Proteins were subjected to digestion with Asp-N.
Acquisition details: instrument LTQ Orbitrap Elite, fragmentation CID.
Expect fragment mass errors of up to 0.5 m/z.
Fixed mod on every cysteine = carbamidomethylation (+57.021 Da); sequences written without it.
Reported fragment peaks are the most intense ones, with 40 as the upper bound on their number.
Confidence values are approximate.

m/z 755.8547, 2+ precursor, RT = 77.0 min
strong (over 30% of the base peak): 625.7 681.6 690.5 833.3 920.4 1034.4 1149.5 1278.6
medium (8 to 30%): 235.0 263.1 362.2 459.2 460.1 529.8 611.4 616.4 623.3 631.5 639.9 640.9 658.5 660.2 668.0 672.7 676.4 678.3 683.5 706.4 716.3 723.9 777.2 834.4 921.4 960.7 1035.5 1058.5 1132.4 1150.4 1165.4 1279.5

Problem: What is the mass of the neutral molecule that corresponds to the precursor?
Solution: 1509.695 Da, i.e. (m/z − 1.00728) × 2.

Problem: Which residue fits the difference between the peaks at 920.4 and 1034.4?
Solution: gap=114.0; residue=asparagine (N); residue mass=114.0

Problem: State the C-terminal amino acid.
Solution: L/I = leucine or isoleucine.

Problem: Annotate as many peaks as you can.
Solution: 678.3 = y6, 777.2 = y7, 1149.5 = y10, 263.1 = b2, 833.3 = b7, 920.4 = b8, 1034.4 = b9, 1278.6 = b11, 639.9 = b11^2, 690.5 = b12^2, 459.2 = y4-18, 660.2 = y6-18, 716.3 = b6-18, 1132.4 = b10-17, 235.0 = a2, 362.2 = b3 or y3, 834.4 = b7 M+1, 921.4 = b8 M+1, 1035.5 = b9 M+1, 1150.4 = y10 M+1, 1279.5 = b11 M+1

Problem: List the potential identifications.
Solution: DFVSERVSNDETI 0.99

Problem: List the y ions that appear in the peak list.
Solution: y6, y7 and y10.